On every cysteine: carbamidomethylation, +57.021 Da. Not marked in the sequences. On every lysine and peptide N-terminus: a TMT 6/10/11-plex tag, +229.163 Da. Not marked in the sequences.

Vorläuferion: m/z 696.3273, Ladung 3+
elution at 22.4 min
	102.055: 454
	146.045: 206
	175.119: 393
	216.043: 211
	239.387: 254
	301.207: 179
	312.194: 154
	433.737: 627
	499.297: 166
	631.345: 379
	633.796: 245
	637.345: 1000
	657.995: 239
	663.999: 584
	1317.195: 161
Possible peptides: none found

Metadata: organism=Homo sapiens. The sample: material: epithelial cells; health: HER2-positive breast cancer; extract: phosphotyrosine immunoprecipitation and IMAC phosphopeptide enrichment. Protease used: trypsin. For these measurements the instrument was Q Exactive and fragmentation was done by HCD.